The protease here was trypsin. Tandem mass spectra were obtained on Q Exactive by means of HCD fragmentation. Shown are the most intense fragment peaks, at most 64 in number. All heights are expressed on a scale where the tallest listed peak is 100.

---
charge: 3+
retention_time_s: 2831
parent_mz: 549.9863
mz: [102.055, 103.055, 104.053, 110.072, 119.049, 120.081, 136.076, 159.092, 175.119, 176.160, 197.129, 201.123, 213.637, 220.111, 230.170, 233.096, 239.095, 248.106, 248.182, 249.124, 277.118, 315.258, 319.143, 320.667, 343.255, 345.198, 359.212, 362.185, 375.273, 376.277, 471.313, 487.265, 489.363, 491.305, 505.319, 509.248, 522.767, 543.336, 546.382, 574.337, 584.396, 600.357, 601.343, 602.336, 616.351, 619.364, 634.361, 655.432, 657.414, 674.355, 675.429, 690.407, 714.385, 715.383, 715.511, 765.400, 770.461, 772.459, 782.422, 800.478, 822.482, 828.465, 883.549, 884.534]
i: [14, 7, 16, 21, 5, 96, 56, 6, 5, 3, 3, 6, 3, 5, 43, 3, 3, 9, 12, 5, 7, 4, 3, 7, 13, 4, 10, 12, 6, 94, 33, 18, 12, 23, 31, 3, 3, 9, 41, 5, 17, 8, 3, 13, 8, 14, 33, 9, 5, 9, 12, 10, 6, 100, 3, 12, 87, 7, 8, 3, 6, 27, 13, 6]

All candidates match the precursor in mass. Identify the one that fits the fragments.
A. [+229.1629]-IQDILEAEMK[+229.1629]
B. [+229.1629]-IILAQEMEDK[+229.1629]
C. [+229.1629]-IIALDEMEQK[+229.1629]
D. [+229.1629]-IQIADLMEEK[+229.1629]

Answer: D

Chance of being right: 99%
Peak assignments:
| m/z | ion |
|---|---|
| 102.06 | imm. E |
| 104.05 | imm. M |
| 230.17 | tag ion |
| 315.26 | a1 |
| 343.26 | b1 |
| 376.28 | y1 |
| 471.31 | b2 |
| 505.32 | y2 |
| 584.40 | b3 |
| 616.35 | y3-H2O |
| 634.36 | y3 |
| 655.43 | b4 |
| 765.40 | y4 |
| 770.46 | b5 |
| 883.55 | b6 |